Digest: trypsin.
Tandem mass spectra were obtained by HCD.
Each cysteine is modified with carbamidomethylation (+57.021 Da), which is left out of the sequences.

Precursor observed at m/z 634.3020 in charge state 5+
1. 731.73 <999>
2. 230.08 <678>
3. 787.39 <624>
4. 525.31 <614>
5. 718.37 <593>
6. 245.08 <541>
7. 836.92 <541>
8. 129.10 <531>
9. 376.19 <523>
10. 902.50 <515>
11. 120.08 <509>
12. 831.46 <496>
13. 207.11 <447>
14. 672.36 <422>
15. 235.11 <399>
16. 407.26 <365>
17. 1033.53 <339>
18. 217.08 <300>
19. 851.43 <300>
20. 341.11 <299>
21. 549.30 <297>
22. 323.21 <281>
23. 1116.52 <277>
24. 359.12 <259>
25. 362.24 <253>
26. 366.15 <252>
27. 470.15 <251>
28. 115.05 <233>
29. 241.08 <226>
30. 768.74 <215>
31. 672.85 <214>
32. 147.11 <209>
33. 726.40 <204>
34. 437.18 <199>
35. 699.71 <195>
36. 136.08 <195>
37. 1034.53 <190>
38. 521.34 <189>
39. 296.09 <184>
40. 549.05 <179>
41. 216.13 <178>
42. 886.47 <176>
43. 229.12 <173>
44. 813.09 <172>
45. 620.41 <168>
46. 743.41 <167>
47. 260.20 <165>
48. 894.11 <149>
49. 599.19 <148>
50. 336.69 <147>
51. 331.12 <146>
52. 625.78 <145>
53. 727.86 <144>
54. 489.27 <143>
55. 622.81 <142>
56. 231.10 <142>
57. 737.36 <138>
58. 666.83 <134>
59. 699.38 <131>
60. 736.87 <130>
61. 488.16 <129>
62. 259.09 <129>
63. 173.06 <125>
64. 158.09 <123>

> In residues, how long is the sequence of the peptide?
A total of 28 residues.

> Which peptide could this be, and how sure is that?
GGDEEENDEPPKVVVTEVKEEDAFYSKK
Posterior probability: 0.99
Competing matches: none in contention

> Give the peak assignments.
147.11 is y1 +K, 362.24 is y3 +SK, 525.31 is y4 +Y, 336.69 is y5^2 +F, 743.41 is y6 +A, 1116.52 is y9 +EED, 622.81 is y10^2 +K, 736.87 is y12^2 +EV, 787.39 is y13^2 +T, 836.92 is y14^2 +V, 699.38 is y18^3, 731.73 is y19^3 +P, 813.09 is y21^3 +DE, 894.11 is y23^3 +EN, 115.05 is b2 +GG, 230.08 is b3 +D, 359.12 is b4 +E, 488.16 is b5 +E, 129.10 is y1-18, 727.86 is y12-18^2, 341.11 is b4-18, 470.15 is b5-18, 599.19 is b6-18, 331.12 is a4, 173.06 is internal GD, 216.13 is internal SK, 217.08 is internal DE-28, 229.12 is internal EV, 231.10 is internal TE, 241.08 is internal EE-18, 245.08 is internal DE, 259.09 is internal EE, 323.21 is internal PPK, 521.34 is internal PPKVV, 620.41 is internal PPKVVV, 120.08 is imm(F), 136.08 is imm(Y), 699.71 is y18^3 M+1, 737.36 is y12^2 M+1

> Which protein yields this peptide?
Nuclear pore complex protein Nup50 (NUP50, Q9UKX7), residues 335 to 362.

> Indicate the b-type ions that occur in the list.
b2, b3, b4 and b5.

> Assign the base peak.
Peak m/z 731.73 -> y19^3: the last 19 residues (PPKVVVTEVKEEDAFYSKK), charge 3+.